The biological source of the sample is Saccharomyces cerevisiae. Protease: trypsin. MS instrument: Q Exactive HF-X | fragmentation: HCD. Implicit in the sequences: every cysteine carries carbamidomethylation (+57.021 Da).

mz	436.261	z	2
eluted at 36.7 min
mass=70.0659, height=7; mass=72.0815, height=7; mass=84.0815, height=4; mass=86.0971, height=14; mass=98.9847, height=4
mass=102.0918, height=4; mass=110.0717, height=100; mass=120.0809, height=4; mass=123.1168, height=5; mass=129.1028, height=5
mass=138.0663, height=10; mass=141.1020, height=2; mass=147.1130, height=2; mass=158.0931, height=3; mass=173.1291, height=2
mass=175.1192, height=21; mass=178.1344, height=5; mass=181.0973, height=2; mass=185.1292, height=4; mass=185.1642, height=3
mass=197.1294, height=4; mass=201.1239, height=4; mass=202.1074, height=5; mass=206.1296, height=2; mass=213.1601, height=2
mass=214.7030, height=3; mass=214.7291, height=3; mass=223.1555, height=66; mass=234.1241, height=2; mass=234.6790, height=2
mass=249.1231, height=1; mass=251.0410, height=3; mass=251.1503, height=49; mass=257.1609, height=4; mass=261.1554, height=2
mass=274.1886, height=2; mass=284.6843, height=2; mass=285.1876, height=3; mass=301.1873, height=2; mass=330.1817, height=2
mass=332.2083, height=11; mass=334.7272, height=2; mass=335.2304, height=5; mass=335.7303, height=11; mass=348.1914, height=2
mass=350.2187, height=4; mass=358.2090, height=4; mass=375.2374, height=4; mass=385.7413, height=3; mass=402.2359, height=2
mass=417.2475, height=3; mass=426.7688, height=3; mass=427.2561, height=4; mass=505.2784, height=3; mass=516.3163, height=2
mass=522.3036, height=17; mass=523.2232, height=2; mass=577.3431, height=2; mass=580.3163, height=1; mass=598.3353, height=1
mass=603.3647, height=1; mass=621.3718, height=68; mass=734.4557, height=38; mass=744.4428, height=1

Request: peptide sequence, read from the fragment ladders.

The precursor appears at m/z 436.261 with charge 2+; its neutral mass is 870.507 Da.

From the C-terminus, the y series, with water plus one proton (19.018) as its origin:
y1 175.1192: +156.1014 = R
y2 274.1886: +99.0694 = V
y3 375.2374: +101.0488 = T
y4 522.3036: +147.0662 = F
y5 621.3718: +99.0682 = V
y6 734.4557: +113.0839 = L/I
The last y ion falls 137.06 short of MH+, which corresponds to H

b series, N-terminal end first, starting from the mass of a proton (1.007):
b2 251.1503: +250.1430 = a mass that would fit H + L/I
b3 350.2187: +99.0684 = V
b5 598.3353: +248.1166 = a mass that would fit F + T
Step from the final b ion to the whole peptide (MH+ - H2O): 255.17 = a mass that would fit R + V

The peptide that matches is HLVFTVR, with a calculated mass of 870.508 Da. Telling L from I takes more than these masses.

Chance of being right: 99%
Interpreted peaks: 110.0717 H immonium, 621.3718 y5, 223.1555 a2, 251.1503 b2, 734.4557 y6, 175.1192 y1, 522.3036 y4, 86.0971 L/I immonium, 332.2083 b3-H2O, 72.0815 V immonium, 120.0809 F immonium, 427.2561 precursor-H2O(2+), 257.1609 y2-NH3, 201.1239 TV internal, 375.2374 y3, 350.2187 b3, 358.2090 y3-NH3, 185.1642 LV-CO internal, 505.2784 y4-NH3, 158.0931 y1-NH3, 330.1817 VFT-H2O internal, 213.1601 LV internal, 348.1914 VFT internal, 274.1886 y2, 173.1291 TV-CO internal, 598.3353 b5, 603.3647 y5-H2O, 249.1231 FT internal